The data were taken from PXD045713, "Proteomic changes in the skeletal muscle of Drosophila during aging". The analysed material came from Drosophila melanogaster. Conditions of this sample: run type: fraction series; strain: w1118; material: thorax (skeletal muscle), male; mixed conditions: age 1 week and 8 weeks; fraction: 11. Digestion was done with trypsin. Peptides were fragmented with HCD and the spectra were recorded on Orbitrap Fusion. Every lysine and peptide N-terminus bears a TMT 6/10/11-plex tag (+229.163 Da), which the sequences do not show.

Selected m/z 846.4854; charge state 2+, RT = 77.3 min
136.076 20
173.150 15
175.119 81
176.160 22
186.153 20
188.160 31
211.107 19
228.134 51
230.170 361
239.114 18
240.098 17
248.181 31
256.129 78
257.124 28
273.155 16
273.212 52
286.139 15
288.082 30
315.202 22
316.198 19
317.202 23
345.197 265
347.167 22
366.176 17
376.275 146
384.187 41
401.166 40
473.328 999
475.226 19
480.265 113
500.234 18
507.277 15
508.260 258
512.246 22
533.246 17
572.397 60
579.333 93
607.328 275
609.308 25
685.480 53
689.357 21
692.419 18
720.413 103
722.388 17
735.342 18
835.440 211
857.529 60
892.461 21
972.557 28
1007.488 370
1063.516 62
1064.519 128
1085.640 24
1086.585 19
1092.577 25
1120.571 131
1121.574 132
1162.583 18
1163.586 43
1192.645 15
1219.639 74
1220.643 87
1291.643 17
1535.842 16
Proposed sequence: DYVIDGDLVPK (good) or DYVIDGDIVPK (speculative)
I/L variants: identical fragment masses.
Mods: only the fixed ones
Chemical formula: C72[13C]8H128N14[15N]2O23
Calculated monoisotopic mass: 1690.9547 Da
Matched intensity: 79%
Observed mass: 1690.956 Da
Residues the ladder does not order: none
Peak identities for the leading candidate:
136.076 20 Imm-Y
173.150 15 unassigned
175.119 81 unassigned
176.160 22 unassigned
186.153 20 unassigned
188.160 31 unassigned
211.107 19 unassigned
228.134 51 unassigned
230.170 361 tag ion
239.114 18 unassigned
240.098 17 unassigned
248.181 31 unassigned
256.129 78 unassigned
257.124 28 unassigned
273.155 16 unassigned
273.212 52 unassigned
286.139 15 int. IDG
288.082 30 int. DGD
315.202 22 unassigned
316.198 19 unassigned
317.202 23 a(1)
345.197 265 b(1)
347.167 22 unassigned
366.176 17 unassigned
376.275 146 y(1)
384.187 41 unassigned
401.166 40 int. IDGD
473.328 999 y(2)
475.226 19 unassigned
480.265 113 a(2)
500.234 18 unassigned
507.277 15 unassigned
508.260 258 b(2)
512.246 22 unassigned
533.246 17 unassigned
572.397 60 y(3)
579.333 93 a(3)
607.328 275 b(3)
609.308 25 unassigned
685.480 53 y(4)
689.357 21 unassigned
692.419 18 a(4)
720.413 103 b(4)
722.388 17 unassigned
735.342 18 unassigned
835.440 211 b(5)
857.529 60 y(6)
892.461 21 b(6)
972.557 28 y(7)
1007.488 370 b(7)
1063.516 62 unassigned
1064.519 128 unassigned
1085.640 24 y(8)
1086.585 19 unassigned
1092.577 25 a(8)
1120.571 131 b(8)
1121.574 132 b(8) M+1
1162.583 18 unassigned
1163.586 43 unassigned
1192.645 15 unassigned
1219.639 74 b(9)
1220.643 87 b(9) M+1
1291.643 17 unassigned
1535.842 16 unassigned